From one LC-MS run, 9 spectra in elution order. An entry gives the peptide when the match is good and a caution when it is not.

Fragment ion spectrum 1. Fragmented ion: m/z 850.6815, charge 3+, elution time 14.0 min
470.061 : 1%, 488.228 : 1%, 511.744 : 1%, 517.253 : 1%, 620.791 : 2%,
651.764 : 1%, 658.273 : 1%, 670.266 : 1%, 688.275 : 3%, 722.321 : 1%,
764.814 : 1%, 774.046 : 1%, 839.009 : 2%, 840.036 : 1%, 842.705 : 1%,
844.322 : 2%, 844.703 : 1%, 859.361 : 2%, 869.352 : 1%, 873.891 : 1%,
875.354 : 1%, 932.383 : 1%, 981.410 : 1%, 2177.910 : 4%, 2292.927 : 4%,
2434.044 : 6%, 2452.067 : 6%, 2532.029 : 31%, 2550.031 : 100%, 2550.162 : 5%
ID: EQDSEVSEDTKS[+79.9663]EEKETEENK [toss-up]; or EQDSEVSEDTKSEEKET[+79.9663]EENK [long shot]; or EQDSEVS[+79.9663]EDTKSEEKETEENK [long shot]
Fragment ions under the best match: y10^2 at 651.764 | y16^2 at 981.410 | y18 at 2177.910 | y19 at 2292.927 | b6 at 688.275 | b6-H2O at 670.266 | prec at 2550.031

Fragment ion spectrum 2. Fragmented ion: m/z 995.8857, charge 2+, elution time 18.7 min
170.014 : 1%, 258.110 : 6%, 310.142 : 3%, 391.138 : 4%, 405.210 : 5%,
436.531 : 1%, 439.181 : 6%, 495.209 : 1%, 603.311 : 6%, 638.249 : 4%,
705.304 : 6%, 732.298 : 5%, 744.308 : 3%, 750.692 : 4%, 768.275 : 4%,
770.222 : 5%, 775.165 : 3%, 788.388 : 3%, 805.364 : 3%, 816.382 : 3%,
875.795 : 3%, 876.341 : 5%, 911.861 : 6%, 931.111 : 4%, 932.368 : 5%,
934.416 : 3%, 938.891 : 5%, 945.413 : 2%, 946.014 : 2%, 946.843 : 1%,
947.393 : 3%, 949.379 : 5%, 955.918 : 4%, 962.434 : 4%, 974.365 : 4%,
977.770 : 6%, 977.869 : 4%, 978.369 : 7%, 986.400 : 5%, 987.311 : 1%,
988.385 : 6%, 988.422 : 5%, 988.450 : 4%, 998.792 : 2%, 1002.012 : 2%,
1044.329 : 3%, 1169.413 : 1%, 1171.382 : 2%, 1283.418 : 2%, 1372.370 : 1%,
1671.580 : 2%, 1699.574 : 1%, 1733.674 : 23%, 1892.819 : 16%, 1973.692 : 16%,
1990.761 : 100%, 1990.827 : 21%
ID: QEPTSES[+79.9663]SMEDSPTTER [long shot]; or QEPTSESS[+79.9663]MEDSPTTER [long shot]; or QEPTS[+79.9663]ESSMEDSPTTER [long shot]
Fragment ions under the best match: y3 at 405.210 | y5 at 603.311 | y7 at 805.364 | y8 at 934.416 | y13^2 at 768.275 | y15 at 1733.674 | b2 at 258.110 | b4-NH3 at 439.181 | b11-H2O at 1283.418 | prec at 1990.761

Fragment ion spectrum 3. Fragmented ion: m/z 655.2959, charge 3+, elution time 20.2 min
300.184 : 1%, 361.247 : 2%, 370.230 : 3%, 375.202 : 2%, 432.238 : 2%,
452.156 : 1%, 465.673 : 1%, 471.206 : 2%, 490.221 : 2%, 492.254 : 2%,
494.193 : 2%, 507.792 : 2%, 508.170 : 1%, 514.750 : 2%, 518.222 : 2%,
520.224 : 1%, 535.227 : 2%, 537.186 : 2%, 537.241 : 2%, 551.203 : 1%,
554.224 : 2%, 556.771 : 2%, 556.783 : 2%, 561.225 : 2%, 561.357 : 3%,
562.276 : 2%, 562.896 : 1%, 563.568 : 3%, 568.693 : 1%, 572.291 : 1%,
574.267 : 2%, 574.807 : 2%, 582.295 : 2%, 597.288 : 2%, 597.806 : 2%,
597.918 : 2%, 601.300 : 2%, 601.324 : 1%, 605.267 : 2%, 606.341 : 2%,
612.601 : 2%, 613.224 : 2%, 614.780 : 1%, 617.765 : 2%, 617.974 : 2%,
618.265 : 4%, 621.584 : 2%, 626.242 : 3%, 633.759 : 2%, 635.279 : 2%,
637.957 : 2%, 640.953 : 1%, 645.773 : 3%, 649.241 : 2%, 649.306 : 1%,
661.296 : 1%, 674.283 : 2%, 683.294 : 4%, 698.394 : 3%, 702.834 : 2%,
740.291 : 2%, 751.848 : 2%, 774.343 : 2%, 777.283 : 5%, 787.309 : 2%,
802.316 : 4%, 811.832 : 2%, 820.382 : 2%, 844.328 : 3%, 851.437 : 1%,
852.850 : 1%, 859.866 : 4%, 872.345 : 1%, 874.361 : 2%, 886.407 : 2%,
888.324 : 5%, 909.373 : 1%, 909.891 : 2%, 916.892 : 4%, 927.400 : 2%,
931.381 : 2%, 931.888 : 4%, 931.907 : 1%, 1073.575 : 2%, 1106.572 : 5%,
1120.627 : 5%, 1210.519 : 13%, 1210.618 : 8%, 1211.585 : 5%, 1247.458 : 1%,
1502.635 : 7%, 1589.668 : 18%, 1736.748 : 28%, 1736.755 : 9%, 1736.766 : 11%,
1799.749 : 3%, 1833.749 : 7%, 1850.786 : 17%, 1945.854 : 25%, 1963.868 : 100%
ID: LNFSHGTHEY[+79.9663]HAETIK [near certain]
Fragment ions: y3 at 361.247 | y6 at 698.394 | y7^2 at 471.206 | y11^2 at 683.294 | y12 at 1502.635 | y13 at 1589.668 | y14 at 1736.748 | y15 at 1850.786 | b3 at 375.202 | b10^2 at 633.759 | b13^2 at 802.316 | b14^2 at 852.850 | b15^2 at 909.373 | y10-H2O^2 at 645.773 | y11-H2O^2 at 674.283 | y14-H2O^2 at 859.866 | y15-NH3 at 1833.749 | y15-H2O^2 at 916.892 | b14-NH3^2 at 844.328 | b15-H2O at 1799.749 | prec at 1963.868

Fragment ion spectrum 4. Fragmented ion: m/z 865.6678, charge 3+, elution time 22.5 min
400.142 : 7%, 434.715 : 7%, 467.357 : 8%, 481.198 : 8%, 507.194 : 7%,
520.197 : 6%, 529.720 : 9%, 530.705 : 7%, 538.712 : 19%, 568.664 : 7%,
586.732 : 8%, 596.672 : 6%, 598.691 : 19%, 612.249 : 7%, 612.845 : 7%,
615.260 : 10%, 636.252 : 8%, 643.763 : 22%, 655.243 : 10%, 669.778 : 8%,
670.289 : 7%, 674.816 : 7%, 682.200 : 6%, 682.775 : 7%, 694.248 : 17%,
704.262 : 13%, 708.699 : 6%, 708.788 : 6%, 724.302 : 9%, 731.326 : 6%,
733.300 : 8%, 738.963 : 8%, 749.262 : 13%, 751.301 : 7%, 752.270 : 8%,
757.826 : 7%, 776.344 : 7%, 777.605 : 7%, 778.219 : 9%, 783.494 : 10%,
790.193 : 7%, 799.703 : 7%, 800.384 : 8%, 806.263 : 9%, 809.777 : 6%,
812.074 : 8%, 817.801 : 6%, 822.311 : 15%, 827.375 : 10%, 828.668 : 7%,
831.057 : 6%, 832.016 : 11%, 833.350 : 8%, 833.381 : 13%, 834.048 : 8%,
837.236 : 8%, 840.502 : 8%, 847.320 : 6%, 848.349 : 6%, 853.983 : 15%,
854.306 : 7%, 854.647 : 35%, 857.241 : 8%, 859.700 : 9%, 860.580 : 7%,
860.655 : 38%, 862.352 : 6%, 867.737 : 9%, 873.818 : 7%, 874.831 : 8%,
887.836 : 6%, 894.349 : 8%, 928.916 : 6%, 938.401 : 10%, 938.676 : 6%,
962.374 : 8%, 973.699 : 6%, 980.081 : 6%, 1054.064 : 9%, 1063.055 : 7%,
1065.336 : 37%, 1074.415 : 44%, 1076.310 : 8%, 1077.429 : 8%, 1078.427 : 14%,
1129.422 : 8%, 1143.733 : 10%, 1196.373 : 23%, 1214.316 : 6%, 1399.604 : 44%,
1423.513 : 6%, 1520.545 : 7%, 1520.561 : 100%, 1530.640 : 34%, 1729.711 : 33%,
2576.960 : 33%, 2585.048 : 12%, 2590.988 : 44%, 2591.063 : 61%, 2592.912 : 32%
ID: Y[+79.9663]RTTSSANNPNLMY[+79.9663]QDEC[+57.0215]DR [near certain]
Fragment ions: y5 at 694.248 | y6 at 822.311 | y7 at 1065.336 | y8 at 1196.373 | y8^2 at 598.691 | y9^2 at 655.243 | y10 at 1423.513 | y11 at 1520.561 | y12^2 at 817.801 | y13^2 at 874.831 | b2 at 400.142 | b7 at 847.320 | b8^2 at 481.198 | b10^2 at 586.732 | b11^2 at 643.763 | b12 at 1399.604 | b13 at 1530.640 | y11-NH3^2 at 752.270

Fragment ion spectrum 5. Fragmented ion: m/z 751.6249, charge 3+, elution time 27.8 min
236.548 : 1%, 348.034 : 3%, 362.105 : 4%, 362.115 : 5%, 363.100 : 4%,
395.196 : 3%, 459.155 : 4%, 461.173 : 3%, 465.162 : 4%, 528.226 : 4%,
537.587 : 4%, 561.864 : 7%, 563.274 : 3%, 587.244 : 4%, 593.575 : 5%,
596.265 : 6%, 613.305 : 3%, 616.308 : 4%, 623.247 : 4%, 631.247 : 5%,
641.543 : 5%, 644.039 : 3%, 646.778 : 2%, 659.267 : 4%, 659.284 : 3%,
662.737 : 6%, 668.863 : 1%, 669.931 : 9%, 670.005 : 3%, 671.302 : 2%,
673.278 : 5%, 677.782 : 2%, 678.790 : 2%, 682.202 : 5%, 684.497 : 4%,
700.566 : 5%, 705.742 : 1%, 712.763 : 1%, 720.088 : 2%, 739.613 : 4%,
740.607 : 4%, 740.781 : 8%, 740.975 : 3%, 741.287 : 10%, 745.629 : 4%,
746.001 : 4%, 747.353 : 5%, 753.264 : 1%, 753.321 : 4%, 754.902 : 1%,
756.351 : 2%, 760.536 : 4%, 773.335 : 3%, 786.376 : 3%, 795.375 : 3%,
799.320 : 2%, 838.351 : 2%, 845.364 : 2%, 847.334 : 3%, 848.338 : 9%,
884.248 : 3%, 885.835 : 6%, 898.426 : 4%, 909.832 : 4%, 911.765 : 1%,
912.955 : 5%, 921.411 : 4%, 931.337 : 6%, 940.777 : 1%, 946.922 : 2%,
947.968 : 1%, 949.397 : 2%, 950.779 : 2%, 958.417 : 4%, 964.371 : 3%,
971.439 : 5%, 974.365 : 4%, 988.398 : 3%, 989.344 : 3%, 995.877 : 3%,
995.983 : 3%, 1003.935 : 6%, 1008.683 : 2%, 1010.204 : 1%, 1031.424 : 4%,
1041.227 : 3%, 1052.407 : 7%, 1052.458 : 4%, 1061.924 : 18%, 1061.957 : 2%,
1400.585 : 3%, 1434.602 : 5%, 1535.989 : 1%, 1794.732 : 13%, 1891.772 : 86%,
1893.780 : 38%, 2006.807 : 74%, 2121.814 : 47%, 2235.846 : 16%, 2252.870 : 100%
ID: MDDPTVNWSNERY[+79.9663]EEC[+57.0215]K [very likely]
Fragment ions: y6 at 964.371 | y10^2 at 740.781 | y12^2 at 847.334 | y13 at 1794.732 | y14 at 1891.772 | y15 at 2006.807 | y16 at 2121.814 | b3 at 362.105 | b4 at 459.155 | b6 at 659.267 | y16-H2O^2 at 1052.407 | prec-H2O^3 at 745.629 | prec at 2252.870 | y10^2 iso1 at 741.287

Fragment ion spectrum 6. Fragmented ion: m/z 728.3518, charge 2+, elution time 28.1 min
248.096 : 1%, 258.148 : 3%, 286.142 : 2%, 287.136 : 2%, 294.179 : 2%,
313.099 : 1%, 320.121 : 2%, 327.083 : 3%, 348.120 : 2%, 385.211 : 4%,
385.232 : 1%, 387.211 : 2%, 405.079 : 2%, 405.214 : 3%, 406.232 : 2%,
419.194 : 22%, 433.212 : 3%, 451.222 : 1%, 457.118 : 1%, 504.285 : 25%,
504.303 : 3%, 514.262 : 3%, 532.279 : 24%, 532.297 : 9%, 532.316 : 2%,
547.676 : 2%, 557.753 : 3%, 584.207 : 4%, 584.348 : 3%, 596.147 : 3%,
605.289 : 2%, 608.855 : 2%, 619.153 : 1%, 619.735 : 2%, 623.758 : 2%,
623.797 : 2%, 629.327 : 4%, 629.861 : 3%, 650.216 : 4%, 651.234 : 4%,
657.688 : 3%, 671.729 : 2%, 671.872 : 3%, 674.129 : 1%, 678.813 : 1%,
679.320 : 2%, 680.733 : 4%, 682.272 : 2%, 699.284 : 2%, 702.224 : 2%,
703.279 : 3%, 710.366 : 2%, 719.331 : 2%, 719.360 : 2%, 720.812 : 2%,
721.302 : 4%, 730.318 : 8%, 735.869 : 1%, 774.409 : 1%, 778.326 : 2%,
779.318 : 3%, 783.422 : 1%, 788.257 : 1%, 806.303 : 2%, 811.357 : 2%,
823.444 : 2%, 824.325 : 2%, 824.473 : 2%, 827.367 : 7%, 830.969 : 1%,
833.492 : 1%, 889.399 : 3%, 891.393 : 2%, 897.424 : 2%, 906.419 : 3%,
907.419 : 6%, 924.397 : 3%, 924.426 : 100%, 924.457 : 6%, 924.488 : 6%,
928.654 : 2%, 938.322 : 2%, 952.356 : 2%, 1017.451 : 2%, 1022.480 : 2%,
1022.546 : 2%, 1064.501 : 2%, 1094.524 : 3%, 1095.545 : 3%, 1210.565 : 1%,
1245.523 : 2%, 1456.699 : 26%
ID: VFDGIPPPY[+79.9663]DKK [near certain]
Fragment ions: y5 at 730.318 | y6 at 827.367 | y7 at 924.426 | y9 at 1094.524 | y10^2 at 605.289 | y11^2 at 678.813 | b4 at 419.194 | b5 at 532.279 | b6 at 629.327 | b8 at 823.444 | y7-H2O at 906.419 | b5-H2O at 514.262 | a5 at 504.285 | prec-H2O^2 at 719.331 | internal DGI at 286.142 | internal FDGI at 433.212 | y11^2 iso1 at 679.320

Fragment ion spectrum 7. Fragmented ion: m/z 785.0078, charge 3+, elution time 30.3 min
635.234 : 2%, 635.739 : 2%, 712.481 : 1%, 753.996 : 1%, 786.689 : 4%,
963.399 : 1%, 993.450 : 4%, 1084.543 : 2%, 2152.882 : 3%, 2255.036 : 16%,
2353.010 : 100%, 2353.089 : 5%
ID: unidentified

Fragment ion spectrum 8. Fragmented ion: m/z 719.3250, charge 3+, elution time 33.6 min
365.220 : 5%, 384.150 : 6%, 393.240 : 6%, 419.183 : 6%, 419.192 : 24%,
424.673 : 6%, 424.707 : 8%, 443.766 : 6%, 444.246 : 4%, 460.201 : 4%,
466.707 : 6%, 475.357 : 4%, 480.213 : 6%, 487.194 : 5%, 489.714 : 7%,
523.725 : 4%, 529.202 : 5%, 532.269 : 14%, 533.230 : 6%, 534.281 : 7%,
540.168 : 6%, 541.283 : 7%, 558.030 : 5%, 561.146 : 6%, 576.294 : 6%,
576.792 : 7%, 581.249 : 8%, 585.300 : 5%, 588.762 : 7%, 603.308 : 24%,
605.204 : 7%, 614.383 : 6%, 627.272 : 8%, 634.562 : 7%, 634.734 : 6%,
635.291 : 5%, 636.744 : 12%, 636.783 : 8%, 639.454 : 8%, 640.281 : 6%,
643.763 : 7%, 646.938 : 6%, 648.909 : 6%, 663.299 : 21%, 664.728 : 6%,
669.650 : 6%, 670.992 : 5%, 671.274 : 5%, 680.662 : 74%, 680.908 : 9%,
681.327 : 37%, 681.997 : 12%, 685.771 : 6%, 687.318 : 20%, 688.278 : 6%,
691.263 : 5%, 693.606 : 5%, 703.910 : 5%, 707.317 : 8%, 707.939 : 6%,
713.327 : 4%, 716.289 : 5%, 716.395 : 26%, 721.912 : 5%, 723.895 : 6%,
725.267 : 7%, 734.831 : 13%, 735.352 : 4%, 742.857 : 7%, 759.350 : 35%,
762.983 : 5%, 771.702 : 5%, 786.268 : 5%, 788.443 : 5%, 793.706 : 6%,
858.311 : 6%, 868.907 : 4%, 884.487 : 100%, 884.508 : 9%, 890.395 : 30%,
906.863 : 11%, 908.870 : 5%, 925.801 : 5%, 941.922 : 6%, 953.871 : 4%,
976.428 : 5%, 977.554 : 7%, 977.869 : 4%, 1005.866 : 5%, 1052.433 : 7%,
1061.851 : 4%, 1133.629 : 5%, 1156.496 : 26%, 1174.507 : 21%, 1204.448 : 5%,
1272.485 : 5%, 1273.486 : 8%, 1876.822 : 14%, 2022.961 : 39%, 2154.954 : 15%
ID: KTDDVEAMS[+79.9663]SQPALALDER [very likely]; or KTDDVEAMSS[+79.9663]QPALALDER [long shot]
Fragment ions under the best match: y3 at 419.192 | y4 at 532.269 | y5 at 603.308 | y6 at 716.395 | y8 at 884.487 | y13^2 at 734.831 | b4 at 460.201 | b7 at 759.350 | b8 at 890.395 | b9^2 at 529.202 | b11 at 1272.485 | b11^2 at 636.744 | y5-H2O at 585.300 | y10-H2O^2 at 541.283 | b9-H3PO4^2 at 480.213 | b10-H3PO4^2 at 523.725 | b11-H3PO4 at 1174.507 | prec-H2O^3 at 713.327

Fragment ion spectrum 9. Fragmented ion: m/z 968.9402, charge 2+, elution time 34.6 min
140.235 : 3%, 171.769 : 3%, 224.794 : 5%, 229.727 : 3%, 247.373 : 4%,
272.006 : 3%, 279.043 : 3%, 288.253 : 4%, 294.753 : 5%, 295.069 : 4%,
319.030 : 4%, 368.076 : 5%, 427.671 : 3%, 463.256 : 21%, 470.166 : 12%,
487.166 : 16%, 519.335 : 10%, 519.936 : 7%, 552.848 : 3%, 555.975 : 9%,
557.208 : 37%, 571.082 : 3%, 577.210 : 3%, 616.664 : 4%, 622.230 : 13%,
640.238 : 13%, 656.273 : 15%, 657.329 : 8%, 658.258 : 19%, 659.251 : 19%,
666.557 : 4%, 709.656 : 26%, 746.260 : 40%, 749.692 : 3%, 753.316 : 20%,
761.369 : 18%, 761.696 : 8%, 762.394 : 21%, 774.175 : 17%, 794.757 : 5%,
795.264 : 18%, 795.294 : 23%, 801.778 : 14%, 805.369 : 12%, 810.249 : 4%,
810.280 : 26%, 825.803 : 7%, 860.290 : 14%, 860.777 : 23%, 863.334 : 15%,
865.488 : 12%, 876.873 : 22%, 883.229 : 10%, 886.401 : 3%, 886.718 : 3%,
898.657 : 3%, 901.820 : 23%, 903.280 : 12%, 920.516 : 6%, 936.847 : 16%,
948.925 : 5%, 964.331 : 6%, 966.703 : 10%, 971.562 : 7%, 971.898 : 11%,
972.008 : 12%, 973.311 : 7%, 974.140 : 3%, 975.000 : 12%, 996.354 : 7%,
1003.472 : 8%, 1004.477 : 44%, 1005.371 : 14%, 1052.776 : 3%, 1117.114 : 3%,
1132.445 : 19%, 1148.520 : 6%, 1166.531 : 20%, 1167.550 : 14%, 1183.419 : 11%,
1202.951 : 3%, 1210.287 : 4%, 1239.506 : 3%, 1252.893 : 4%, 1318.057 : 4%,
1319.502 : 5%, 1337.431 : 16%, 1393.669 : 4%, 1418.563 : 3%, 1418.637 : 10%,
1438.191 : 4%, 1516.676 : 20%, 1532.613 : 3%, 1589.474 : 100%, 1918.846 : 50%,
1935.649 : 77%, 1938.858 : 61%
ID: ALEY[+79.9663]TIYNQELNETR [very likely]
Fragment ions: y6 at 761.369 | y8 at 1003.472 | y9 at 1166.531 | y13^2 at 876.873 | b4 at 557.208 | b5 at 658.258 | b11 at 1418.637 | y9-H2O at 1148.520 | b5-H2O at 640.238 | b6-H2O at 753.316

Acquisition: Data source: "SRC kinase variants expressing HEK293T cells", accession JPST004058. The sample analysed here came from Homo sapiens. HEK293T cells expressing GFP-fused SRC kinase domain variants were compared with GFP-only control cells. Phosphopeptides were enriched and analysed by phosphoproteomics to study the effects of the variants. The sample: strain: HEK293T; material: cell lysate; extract: TiO2 phosphopeptide enrichment. Protein cleavage by trypsin.